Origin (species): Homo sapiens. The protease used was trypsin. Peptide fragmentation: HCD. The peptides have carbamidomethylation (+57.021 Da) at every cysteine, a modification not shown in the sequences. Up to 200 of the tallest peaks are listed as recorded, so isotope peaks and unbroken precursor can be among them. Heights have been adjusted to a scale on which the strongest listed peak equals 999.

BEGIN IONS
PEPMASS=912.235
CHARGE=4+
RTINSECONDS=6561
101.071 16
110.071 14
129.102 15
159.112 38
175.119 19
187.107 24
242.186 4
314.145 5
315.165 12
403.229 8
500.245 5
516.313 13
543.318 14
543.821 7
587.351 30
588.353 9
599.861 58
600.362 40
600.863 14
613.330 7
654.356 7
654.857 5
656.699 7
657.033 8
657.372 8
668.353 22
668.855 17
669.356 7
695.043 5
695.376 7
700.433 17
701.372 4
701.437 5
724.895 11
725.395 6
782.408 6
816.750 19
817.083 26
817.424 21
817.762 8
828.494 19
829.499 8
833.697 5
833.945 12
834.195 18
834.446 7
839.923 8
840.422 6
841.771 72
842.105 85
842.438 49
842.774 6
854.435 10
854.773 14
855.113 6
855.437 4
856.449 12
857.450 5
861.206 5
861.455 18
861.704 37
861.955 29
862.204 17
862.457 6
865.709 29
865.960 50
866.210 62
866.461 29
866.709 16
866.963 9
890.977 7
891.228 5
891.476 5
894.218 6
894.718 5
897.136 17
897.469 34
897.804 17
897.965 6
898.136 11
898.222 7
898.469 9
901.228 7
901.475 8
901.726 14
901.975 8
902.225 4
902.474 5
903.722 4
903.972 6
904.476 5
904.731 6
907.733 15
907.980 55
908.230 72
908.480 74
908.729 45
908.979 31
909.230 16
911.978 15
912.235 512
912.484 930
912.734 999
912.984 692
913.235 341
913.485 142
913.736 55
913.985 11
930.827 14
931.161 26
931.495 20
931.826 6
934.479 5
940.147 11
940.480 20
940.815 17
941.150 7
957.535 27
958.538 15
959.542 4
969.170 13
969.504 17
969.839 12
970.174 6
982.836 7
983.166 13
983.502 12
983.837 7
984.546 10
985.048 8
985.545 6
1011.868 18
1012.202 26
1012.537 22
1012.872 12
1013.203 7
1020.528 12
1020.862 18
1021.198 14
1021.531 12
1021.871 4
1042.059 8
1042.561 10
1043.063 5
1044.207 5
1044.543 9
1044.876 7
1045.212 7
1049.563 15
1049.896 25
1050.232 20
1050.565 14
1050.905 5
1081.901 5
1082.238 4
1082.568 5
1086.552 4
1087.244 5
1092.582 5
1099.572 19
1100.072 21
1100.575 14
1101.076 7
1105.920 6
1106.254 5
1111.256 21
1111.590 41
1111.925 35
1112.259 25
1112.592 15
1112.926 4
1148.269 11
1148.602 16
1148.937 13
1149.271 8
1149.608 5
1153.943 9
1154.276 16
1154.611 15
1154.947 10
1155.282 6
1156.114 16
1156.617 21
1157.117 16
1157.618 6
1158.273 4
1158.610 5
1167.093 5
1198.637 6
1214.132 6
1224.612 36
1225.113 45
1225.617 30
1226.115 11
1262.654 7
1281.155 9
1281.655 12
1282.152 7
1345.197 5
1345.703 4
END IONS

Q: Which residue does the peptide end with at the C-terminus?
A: That is arginine (R).

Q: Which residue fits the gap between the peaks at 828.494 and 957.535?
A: Difference 129.041, in line with glutamate (E) (residue mass 129.043).

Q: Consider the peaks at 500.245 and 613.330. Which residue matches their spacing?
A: Peak-to-peak difference 113.085; matches leucine or isoleucine (L/I), residue mass 113.084.

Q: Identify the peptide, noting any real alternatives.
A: SVQGQLKDTQLHLDDALRGQEDLKEQLAIVER [almost certain]

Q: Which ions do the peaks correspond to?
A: y1 at 175.119 | y3 at 403.229 | y4 at 516.313 | y5 at 587.351 | y6 at 700.433 | y7 at 828.494 | y8 at 957.535 | y9^2 at 543.318 | y10^2 at 599.861 | y17^2 at 984.546 | y17^3 at 656.699 | y18^2 at 1042.059 | y18^3 at 695.043 | y19^2 at 1099.572 | y20^2 at 1156.114 | y24^3 at 930.827 | y25^3 at 969.170 | y26^3 at 1011.868 | y27^3 at 1049.563 | y29^3 at 1111.256 | y29^4 at 833.697 | y30^3 at 1153.943 | y30^4 at 865.709 | b2 at 187.107 | b3 at 315.165 | b5 at 500.245 | b6 at 613.330 | b8 at 856.449 | b11 at 1198.637 | b12^2 at 668.353 | b13^2 at 724.895 | b14^2 at 782.408 | b15^2 at 839.923 | b21^2 at 1167.093 | b22^2 at 1224.612 | b23^2 at 1281.155 | b23^3 at 854.435 | b24^2 at 1345.197 | b24^3 at 897.136 | b25^3 at 940.147 | b26^3 at 982.836 | b27^3 at 1020.528 | b28^3 at 1044.207 | b29^3 at 1081.901 | a2 at 159.112 | parent-H2O^4 at 907.733 | parent-NH3^4 at 907.980 | parent^4 at 912.235 | int. LK at 242.186 | int. QGQ at 314.145 | Q immonium at 101.071 | H immonium at 110.071 | y9^2+i at 543.821 | y5+i at 588.353 | y10^2+i at 600.362 | y10^2+2i at 600.863 | y17^3+i at 657.033 | y17^3+2i at 657.372 | b12^2+i at 668.855 | b12^2+2i at 669.356 | y18^3+i at 695.376 | y6+i at 701.437 | b13^2+i at 725.395 | y7+i at 829.499 | y29^4+i at 833.945 | y29^4+2i at 834.195 | y29^4+3i at 834.446 | b15^2+i at 840.422 | b23^3+i at 854.773 | b23^3+2i at 855.113 | b8+i at 857.450 | y30^4+i at 865.960 | y30^4+2i at 866.210 | y30^4+3i at 866.461 | b24^3+i at 897.469 | b24^3+2i at 897.804 | b24^3+3i at 898.136 | parent-NH3^4+i at 908.230 | parent-NH3^4+2i at 908.480 | parent-NH3^4+3i at 908.729 | parent^4+i at 912.484 | parent^4+2i at 912.734 | parent^4+3i at 912.984 | y24^3+i at 931.161 | y24^3+2i at 931.495 | y24^3+3i at 931.826 | b25^3+i at 940.480 | b25^3+2i at 940.815 | b25^3+3i at 941.150 | y8+i at 958.538 | y8+2i at 959.542 | y25^3+i at 969.504 | y25^3+2i at 969.839 | y25^3+3i at 970.174 | b26^3+i at 983.166 | b26^3+2i at 983.502 | b26^3+3i at 983.837 | y17^2+i at 985.048 | y17^2+2i at 985.545 | y26^3+i at 1012.202 | y26^3+2i at 1012.537 | y26^3+3i at 1012.872 | b27^3+i at 1020.862 | b27^3+2i at 1021.198 | b27^3+3i at 1021.531 | y18^2+i at 1042.561 | y18^2+2i at 1043.063 | b28^3+i at 1044.543 | b28^3+2i at 1044.876 | b28^3+3i at 1045.212 | y27^3+i at 1049.896 | y27^3+2i at 1050.232 | y27^3+3i at 1050.565 | b29^3+i at 1082.238 | b29^3+2i at 1082.568 | y19^2+i at 1100.072 | y19^2+2i at 1100.575 | y19^2+3i at 1101.076 | y29^3+i at 1111.590 | y29^3+2i at 1111.925 | y29^3+3i at 1112.259 | y30^3+i at 1154.276 | y30^3+2i at 1154.611 | y30^3+3i at 1154.947 | y20^2+i at 1156.617 | y20^2+2i at 1157.117 | y20^2+3i at 1157.618 | b22^2+i at 1225.113 | b22^2+2i at 1225.617 | b22^2+3i at 1226.115 | b23^2+i at 1281.655 | b23^2+2i at 1282.152 | b24^2+i at 1345.703